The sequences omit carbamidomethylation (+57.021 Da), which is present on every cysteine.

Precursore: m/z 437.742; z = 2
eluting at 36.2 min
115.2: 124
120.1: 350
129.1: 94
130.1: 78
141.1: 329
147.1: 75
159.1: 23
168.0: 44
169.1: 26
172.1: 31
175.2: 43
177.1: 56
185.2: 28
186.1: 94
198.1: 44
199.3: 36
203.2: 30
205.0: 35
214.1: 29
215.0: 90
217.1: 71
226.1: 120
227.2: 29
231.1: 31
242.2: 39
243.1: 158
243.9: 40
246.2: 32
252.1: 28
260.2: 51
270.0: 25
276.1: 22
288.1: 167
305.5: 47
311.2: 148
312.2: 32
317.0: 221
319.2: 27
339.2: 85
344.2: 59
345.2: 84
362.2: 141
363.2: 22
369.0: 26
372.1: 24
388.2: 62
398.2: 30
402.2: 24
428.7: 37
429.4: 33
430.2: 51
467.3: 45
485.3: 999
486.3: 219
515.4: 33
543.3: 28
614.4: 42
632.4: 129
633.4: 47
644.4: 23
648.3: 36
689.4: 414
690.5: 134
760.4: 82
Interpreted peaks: 147.1 = y1 +K, 260.2 = y2 +I, 388.2 = y4 +AG, 485.3 = y5 +P, 632.4 = y6 +F, 689.4 = y7 +G, 345.2 = y7^2, 760.4 = y8 +A, 115.2 = b2 +GG, 186.1 = b3 +A, 243.1 = b4 +G, 129.1 = y1-H2O, 242.2 = y2-H2O, 168.0 = b3-H2O, 226.1 = b4-NH3, 362.2 = a5, 120.1 = Imm-F, 486.3 = y5 isotope, 633.4 = y6 isotope, 690.5 = y7 isotope
Rank 1: GGAGFPAGIK
ID confidence: 0.99
Modifications: none
Molecular formula: C40H63N11O11
Monoisotopic mass: 873.4709 Da
Backbone bonds with an ion: 7 of 9
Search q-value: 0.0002
Neutral mass: 873.469 Da

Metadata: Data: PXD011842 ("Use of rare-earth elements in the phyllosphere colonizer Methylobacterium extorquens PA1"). Sample from Methylorubrum extorquens PA1. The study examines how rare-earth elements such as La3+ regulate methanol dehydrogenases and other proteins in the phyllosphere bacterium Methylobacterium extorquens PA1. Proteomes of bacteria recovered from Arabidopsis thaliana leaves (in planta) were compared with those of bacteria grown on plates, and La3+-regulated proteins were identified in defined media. Peptides were generated by digestion with trypsin. Fragmentation by HCD; spectra measured on Orbitrap Fusion. Fragments were measured at unit resolution, so match them within 0.5 m/z.